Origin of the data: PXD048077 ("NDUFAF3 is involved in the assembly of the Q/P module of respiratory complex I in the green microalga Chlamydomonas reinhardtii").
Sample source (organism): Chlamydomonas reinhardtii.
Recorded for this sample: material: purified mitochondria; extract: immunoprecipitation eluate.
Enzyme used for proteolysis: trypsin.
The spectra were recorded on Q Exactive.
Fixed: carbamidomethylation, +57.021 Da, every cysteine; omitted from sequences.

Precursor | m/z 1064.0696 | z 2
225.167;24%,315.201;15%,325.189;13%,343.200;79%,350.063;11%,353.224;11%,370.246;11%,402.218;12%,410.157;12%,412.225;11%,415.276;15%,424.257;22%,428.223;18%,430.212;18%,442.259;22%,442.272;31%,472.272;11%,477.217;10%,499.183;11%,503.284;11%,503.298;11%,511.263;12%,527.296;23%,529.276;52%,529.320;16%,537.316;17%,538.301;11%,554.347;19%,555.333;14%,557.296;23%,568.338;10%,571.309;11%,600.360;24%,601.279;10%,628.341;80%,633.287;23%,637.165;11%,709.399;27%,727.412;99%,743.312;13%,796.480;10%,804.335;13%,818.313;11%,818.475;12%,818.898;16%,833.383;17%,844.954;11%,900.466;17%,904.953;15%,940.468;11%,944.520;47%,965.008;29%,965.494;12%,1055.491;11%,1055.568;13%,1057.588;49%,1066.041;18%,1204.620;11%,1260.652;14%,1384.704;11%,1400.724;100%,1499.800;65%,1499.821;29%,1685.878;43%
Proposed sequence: VVTAAWVN(+0.98)DLLAQELDQLK - very likely, 85%
Chemical formula: C96H155N23O31; Share of listed intensity explained: 50%; Bonds covered: 7 of 18; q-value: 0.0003; Source protein: Malate synthase (MS1, Q6X898); Protein positions: 479-497; Protein's organism: Chlamydomonas reinhardtii; Order not shown by the fragments: T3-A5, N8-L10, A12-L15, D16-K19
Assigned peaks:
| m/z | ion |
|---|---|
| 503.28 | y4 |
| 944.52 | y8 |
| 1057.59 | y9 |
| 1400.72 | y12 |
| 1499.80 | y13 |
| 1685.88 | y14 |
| 965.01 | y17^2+ |
| 442.27 | b5 |
| 628.34 | b6 |
| 727.41 | b7 |
| 370.25 | y3-18 |
| 353.22 | b4-18 |
| 424.26 | b5-18 |
| 709.40 | b7-18 |
| 1055.57 | precursor-17^2+ |
| 343.20 | int. VTAA |
| 430.21 | int. TAAW |